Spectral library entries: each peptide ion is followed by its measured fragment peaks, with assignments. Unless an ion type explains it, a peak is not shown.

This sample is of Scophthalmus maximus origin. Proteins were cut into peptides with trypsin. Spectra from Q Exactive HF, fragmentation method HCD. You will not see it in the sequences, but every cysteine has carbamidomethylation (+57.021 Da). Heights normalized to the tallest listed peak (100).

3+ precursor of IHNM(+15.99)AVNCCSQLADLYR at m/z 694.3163
• productMz: 110.071 | int: 26.2 | id: Imm-H
• productMz: 133.043 | int: 34.6 | id: Imm-C(cam)
• productMz: 136.075 | int: 24.1 | id: Imm-Y
• productMz: 175.119 | int: 26.2 | id: y1+
• productMz: 251.150 | int: 11.2 | id: b2+
• productMz: 451.266 | int: 23.2 | id: y3+
• productMz: 478.705 | int: 19.3 | id: b8++
• productMz: 566.292 | int: 34.7 | id: y4+
• productMz: 583.265 | int: 28.1 | id: b5+
• productMz: 637.328 | int: 100.0 | id: y5+
• productMz: 682.334 | int: 44.0 | id: b6+
• productMz: 750.407 | int: 64.3 | id: y6+
• productMz: 796.378 | int: 17.8 | id: b7+
• productMz: 878.465 | int: 23.1 | id: y7+
• productMz: 948.480 | int: 18.6 | id: y8-NH3+
• productMz: 965.507 | int: 46.9 | id: y8+
Assignment confidence: almost certain